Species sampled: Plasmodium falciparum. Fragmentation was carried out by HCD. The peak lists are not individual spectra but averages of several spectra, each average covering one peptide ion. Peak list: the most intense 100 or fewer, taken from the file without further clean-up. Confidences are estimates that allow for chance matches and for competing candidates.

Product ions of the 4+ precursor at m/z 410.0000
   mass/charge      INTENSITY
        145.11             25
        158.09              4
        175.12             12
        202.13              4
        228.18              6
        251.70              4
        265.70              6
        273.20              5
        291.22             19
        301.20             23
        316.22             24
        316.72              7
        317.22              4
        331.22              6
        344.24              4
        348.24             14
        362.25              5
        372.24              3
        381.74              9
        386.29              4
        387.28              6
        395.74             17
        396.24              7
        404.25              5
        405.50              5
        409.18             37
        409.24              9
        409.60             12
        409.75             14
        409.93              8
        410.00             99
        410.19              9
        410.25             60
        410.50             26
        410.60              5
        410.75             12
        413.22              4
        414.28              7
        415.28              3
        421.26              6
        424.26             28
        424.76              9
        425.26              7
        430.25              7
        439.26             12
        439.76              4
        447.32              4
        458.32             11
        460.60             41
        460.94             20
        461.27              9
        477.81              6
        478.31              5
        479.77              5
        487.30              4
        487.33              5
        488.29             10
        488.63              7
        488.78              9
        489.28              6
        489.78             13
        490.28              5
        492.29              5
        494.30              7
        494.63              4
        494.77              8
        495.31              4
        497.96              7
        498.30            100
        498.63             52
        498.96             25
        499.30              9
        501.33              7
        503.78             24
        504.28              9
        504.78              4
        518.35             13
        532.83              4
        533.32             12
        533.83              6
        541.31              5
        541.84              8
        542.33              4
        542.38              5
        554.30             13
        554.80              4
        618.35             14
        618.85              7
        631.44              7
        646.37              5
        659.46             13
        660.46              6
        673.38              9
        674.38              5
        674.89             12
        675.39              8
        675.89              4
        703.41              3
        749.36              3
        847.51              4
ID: [iTRAQ4plex]-IK[iTRAQ4plex]MESEIAK[iTRAQ4plex]R
Confidence: very high, 99%
Modifications: an iTRAQ 4-plex tag on the N-terminus, an iTRAQ 4-plex tag on K2 and an iTRAQ 4-plex tag on K9
Theoretical neutral mass: 1635.9707 Da
Intensity explained: 49%
Stretches of unproven order: none
Annotation: 410.00 precursor++++, 410.25 precursor++++ iso1, 460.60 y(9)+++, 424.26 y(6)++, 410.50 precursor++++ iso2, 145.11 cleaved tag, 316.22 y(4)++, 503.78 b(6)++, 460.94 y(9)+++ iso1, 395.74 b(4)++, 518.35 y(3), 554.30 y(8)++, 175.12 y(1), 410.75 precursor++++ iso3, 439.26 b(5)++, 488.29 b(9)+++, 424.76 y(6)++ iso1, 461.27 y(9)+++ iso2, 488.78 y(7)++, 504.28 b(6)++ iso1, 494.77 b(6)-H2O++, 425.26 y(6)++ iso2, 430.25 b(5)-H2O++, 316.72 y(4)++ iso1, 396.24 b(4)++ iso1, 488.63 b(9)+++ iso1, 631.44 y(4), 501.33 y(3)-NH3, 265.70 b(2)++, 331.22 b(3)++, 489.28 y(7)++ iso1, 479.77 y(7)-H2O++, 405.50 precursor-H2O++++, 847.51 y(6), 317.22 y(4)++ iso2, 554.80 y(8)++ iso1, 504.78 b(6)++ iso2, 439.76 b(5)++ iso1, 158.09 y(1)-NH3, 447.32 y(2)